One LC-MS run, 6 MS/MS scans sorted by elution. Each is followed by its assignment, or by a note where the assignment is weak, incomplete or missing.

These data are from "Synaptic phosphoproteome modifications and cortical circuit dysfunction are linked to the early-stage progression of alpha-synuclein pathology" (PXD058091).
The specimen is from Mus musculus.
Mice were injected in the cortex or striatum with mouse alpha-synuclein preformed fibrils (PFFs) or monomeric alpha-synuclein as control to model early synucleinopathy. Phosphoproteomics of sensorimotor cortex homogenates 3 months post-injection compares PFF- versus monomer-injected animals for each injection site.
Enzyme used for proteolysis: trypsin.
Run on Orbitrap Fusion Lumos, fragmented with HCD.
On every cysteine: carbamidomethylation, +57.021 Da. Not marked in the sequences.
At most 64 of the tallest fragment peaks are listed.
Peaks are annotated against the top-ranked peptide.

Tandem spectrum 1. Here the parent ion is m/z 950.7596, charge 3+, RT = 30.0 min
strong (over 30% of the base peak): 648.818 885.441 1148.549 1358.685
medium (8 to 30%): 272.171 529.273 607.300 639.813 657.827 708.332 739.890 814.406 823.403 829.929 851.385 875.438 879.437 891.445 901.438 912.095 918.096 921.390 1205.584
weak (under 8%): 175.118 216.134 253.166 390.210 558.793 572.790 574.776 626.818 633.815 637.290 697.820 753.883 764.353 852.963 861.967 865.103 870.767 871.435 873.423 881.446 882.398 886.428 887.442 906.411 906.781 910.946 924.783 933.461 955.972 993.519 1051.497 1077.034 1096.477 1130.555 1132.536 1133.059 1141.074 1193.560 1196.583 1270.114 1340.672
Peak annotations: {"175.12": "y1", "390.21": "y3", "764.35": "y7", "851.39": "y8", "1051.50": "y10", "1148.55": "y11", "574.78": "y11²⁺", "1358.69": "y13", "814.41": "b7", "901.44": "b8", "529.27": "b9²⁺", "572.79": "b10²⁺", "1340.67": "y13-H2O", "253.17": "b2-NH3", "607.30": "b11-H3PO4²⁺", "918.10": "p-H3PO4³⁺"}
Best hit: LREQGTESRSS(+79.97)T(+79.97)PLPTVSSSAENTR [more likely than not, 75%]; or LREQGTESRS(+79.97)ST(+79.97)PLPTVSSSAENTR [less likely, 20%]
The peaks do not settle the modification site.

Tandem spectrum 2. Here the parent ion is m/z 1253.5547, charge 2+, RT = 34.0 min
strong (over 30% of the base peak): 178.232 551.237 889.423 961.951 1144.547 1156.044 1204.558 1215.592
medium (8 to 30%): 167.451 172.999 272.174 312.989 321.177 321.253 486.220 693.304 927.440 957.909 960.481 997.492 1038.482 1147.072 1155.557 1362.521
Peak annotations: {"321.18": "y3", "551.24": "y5", "693.30": "y7", "889.42": "y9", "1144.55": "y12", "1215.59": "y13", "486.22": "b5", "961.95": "y21-H3PO4²⁺", "997.49": "y22-H3PO4²⁺", "1204.56": "p-H3PO4²⁺"}
Best hit: GLEDAPS(+79.97)PSKGGDAPSAPVAADDSSK [about even, 50%]; or GLEDAPSPS(+79.97)KGGDAPSAPVAADDSSK [less likely, 35%]
The peaks do not settle the modification site.

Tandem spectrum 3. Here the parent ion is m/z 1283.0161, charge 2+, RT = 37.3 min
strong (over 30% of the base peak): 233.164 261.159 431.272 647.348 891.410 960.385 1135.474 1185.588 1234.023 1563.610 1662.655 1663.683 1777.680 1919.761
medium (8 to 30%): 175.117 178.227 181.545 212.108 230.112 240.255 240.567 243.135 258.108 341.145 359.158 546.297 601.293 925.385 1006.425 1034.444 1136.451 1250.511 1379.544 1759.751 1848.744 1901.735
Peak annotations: {"431.27": "y4", "546.30": "y5", "647.35": "y6", "891.41": "y8", "1006.43": "y9", "1135.47": "y10", "1250.51": "y11", "1379.54": "y12", "261.16": "b2", "1563.61": "y14-H3PO4", "1662.66": "y15-H3PO4", "1777.68": "y16-H3PO4", "1848.74": "y17-H3PO4", "1919.76": "y18-H3PO4", "960.39": "y18-H3PO4²⁺", "601.29": "b6-H2O", "233.16": "a2", "1234.02": "p-H3PO4²⁺", "230.11": "int SAA", "243.14": "int LE", "258.11": "int AAD"}
Best hit: FLESAAADVS(+79.97)DEDEDEDTDGRAK [almost certain, 99%]
Formula: C100H154N27O50P
Calculated mass: 2564.0075 Da
Backbone bonds with an ion: 9 of 22

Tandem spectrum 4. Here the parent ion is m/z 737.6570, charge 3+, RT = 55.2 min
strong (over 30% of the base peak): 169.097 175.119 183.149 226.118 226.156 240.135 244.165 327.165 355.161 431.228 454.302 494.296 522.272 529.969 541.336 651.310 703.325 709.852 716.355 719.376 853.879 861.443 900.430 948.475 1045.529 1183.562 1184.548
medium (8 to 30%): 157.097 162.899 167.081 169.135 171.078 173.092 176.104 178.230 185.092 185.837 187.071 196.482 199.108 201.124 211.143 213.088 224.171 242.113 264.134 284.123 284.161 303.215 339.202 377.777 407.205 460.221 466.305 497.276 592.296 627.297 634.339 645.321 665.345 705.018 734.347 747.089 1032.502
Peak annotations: {"175.12": "y1", "522.27": "y4", "651.31": "y5", "861.44": "y7", "431.23": "y7²⁺", "948.48": "y8", "1045.53": "y9", "173.09": "a2"}
Best hit: EAPAGGSGDGLSS(+79.97)PSPLEYSPR [about even, 55%]; or EAPAGGSGDGLS(+79.97)SPSPLEYSPR [less likely, 25%]; or EAPAGGS(+79.97)GDGLSSPSPLEYSPR [less likely, 10%]
The peaks do not settle the modification site.

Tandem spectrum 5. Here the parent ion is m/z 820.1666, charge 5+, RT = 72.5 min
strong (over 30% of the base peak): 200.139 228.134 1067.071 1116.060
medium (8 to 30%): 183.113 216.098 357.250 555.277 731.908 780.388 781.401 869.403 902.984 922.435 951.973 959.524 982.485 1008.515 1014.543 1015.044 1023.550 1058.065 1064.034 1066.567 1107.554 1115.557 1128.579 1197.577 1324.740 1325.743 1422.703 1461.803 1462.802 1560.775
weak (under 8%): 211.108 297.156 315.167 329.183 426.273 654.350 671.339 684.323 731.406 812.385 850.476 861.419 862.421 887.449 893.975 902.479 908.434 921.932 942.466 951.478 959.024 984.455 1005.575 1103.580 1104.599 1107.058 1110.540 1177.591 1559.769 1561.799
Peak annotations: {"555.28": "y4", "684.32": "y5", "812.39": "y6", "869.40": "y7", "982.49": "y8", "1110.54": "y9", "1197.58": "y10", "921.93": "b16-H3PO4²⁺", "922.44": "b16-H3PO4²⁺ iso1"}
Best hit: S(+79.97)ASQDRLEDVTTHHPWPCSTSQDALSQLGQEGWHR [more likely than not, 65%]; or SAS(+79.97)QDRLEDVTTHHPWPCSTSQDALSQLGQEGWHR [less likely, 20%]
The peaks do not settle the modification site.

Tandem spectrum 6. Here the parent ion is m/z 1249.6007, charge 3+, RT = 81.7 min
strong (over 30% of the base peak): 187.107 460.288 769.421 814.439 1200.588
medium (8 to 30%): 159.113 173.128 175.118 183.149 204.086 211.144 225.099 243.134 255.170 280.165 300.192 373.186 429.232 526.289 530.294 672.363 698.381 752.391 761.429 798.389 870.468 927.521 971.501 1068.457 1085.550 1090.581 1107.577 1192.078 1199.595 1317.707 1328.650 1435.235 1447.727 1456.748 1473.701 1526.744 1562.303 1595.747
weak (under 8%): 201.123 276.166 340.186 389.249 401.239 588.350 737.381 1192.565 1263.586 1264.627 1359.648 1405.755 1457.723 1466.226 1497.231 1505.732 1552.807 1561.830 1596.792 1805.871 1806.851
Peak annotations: {"175.12": "y1", "276.17": "y2", "389.25": "y3", "460.29": "y4", "672.36": "y6", "769.42": "y7", "870.47": "y8", "971.50": "y9", "1085.55": "y10", "1199.60": "y11", "1328.65": "y12", "1526.74": "y14", "1806.85": "y16", "187.11": "b2", "300.19": "b3", "429.23": "b4", "526.29": "b5", "1405.76": "b13", "752.39": "y7-NH3", "1595.75": "y15-H3PO4", "798.39": "y15-H3PO4²⁺", "1805.87": "y17-H3PO4", "1505.73": "y28-H3PO4²⁺", "159.11": "a2", "401.24": "a4", "173.13": "int VT-CO", "183.15": "int PL-CO", "201.12": "int VT", "211.14": "int PL", "243.13": "int IE", "340.19": "int IEP", "1200.59": "y11 iso1"}
Best hit: SVIEPLPVTPTRDVATS(+79.97)PIS(+79.97)PTENNTTPPDALTR [more likely than not, 75%]; or SVIEPLPVTPTRDVAT(+79.97)SPIS(+79.97)PTENNTTPPDALTR [less likely, 10%]; or SVIEPLPVT(+79.97)PTRDVATSPIS(+79.97)PTENNTTPPDALTR [less likely, 10%]
The peaks do not settle the modification site.